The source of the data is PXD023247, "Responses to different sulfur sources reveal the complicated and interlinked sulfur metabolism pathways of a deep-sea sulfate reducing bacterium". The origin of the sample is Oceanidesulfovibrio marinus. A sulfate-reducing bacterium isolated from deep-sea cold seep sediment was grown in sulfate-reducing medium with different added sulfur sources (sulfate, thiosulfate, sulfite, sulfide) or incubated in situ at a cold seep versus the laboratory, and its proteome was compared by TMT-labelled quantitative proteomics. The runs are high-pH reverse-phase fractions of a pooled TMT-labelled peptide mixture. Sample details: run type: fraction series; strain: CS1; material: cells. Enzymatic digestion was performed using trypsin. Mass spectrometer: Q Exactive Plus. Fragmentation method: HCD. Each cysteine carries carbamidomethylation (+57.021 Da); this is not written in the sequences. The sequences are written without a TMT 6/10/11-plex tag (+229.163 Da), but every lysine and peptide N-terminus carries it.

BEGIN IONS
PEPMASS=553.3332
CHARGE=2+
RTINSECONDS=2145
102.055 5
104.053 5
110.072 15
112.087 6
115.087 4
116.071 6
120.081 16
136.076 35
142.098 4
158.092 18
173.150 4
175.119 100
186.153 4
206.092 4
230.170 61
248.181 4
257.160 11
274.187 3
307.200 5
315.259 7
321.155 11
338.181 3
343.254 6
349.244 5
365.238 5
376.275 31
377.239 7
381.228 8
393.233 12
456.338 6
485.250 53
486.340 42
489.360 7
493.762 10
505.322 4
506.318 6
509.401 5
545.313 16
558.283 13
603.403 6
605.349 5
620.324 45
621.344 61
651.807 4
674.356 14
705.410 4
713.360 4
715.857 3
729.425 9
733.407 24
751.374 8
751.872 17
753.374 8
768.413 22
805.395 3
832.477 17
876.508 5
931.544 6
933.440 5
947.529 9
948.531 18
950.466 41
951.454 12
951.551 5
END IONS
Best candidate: FGADIVVR
Estimated probability: 0.98
Modifications: only the fixed ones | Precursor mass error: +2.2 ppm | Backbone bonds with an ion: 5 of 7 | Protein: Beta-phosphoglucomutase (DQK91_13155, A0A6P1ZF19) | Position in protein: 229-236 | Taxon: Oceanidesulfovibrio marinus | Precursor neutral mass: 1104.652 Da
Identified fragments: 175.12 (y1), 274.19 (y2), 486.34 (y4), 729.43 (y7), 377.24 (b1), 620.32 (b4), 733.41 (b5), 832.48 (b6), 931.54 (b7), 158.09 (y1-NH3), 257.16 (y2-NH3), 349.24 (a1), 705.41 (a5), 112.09 (imm(R-NH3)), 120.08 (imm(F)), 230.17 (cleaved tag)